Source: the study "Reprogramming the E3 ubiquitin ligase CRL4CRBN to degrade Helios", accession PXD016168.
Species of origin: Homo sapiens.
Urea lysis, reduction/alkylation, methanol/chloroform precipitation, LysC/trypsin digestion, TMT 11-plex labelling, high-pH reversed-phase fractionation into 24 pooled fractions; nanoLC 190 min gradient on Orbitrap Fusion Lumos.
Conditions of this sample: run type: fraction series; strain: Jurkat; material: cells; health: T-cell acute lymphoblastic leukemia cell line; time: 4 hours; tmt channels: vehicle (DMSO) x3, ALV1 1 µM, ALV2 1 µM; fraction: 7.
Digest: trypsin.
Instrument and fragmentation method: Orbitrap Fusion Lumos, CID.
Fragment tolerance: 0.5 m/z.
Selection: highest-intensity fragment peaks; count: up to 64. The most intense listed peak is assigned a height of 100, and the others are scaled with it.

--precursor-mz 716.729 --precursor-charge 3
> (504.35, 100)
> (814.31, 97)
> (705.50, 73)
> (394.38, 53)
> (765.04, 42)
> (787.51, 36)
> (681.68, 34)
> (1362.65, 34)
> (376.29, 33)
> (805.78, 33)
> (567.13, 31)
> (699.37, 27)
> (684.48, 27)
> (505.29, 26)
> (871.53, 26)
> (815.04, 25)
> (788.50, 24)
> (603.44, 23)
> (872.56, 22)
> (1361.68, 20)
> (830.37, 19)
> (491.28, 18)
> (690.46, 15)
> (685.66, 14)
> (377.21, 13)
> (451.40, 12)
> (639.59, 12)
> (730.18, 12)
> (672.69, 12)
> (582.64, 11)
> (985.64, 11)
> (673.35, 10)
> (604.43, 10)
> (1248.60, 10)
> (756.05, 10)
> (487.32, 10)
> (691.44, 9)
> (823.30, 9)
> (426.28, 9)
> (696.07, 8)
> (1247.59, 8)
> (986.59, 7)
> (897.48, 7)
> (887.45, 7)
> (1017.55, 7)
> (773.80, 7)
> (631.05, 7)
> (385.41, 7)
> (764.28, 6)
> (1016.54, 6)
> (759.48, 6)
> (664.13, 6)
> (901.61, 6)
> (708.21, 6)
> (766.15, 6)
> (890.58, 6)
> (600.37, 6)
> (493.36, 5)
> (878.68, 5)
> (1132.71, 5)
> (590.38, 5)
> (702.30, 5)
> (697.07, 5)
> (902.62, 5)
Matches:
  [+229.1629]-PVSSTGINFDNPSVQK[+229.1629] (prob. 99%)
Share of listed intensity explained: 47%
Protein: Nuclear receptor coactivator 5 (NCOA5, Q9HCD5)
Position in protein: 527-542
Measured neutral mass: 2147.165 Da
Assigned peaks: 376.29 -> y1; 394.38 -> y5(2+); 426.28 -> b2; 451.40 -> y6(2+); 487.32 -> y2-17; 493.36 -> b8(2+); 504.35 -> y2; 505.29 -> y2 M+1; 567.13 -> b9(2+); 582.64 -> y8(2+); 600.37 -> b4; 603.44 -> y3; 604.43 -> y3 M+1; 639.59 -> y9(2+); 681.68 -> b11(2+); 690.46 -> y4; 691.44 -> y4 M+1; 696.07 -> y10(2+); 730.18 -> b12(2+); 787.51 -> y5; 823.30 -> b14(2+); 871.53 -> b7; 901.61 -> y6; 985.64 -> b8; 986.59 -> b8 M+1; 1016.54 -> y7; 1132.71 -> b9; 1247.59 -> b10; 1361.68 -> b11